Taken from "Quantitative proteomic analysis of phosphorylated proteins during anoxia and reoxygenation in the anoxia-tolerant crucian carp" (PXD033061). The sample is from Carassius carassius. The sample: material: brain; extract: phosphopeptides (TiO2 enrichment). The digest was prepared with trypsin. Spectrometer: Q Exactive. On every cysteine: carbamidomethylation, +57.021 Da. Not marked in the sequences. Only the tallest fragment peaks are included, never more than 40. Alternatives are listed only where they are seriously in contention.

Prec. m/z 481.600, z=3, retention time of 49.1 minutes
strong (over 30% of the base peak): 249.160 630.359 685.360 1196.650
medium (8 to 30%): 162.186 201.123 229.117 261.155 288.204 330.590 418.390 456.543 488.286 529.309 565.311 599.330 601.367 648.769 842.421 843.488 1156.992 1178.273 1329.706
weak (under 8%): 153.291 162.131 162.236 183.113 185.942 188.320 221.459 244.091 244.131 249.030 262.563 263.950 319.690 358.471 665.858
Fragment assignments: y(10)-H2O at 1196.650, y(11) at 1329.706, y(4) at 488.286, y(7) at 843.488, a(2) at 201.123, y(5) at 601.367, b(7) at 842.421, b(2) at 229.117, y(10)-NH3++ at 599.330, y(2) at 261.155, y(2)-NH3 at 244.131
Proposed sequence: LDQDKIEILNNK
Estimated probability: 99%
Modifications: none; Formula: C62H107N17O22; Bonds covered: 6 of 11; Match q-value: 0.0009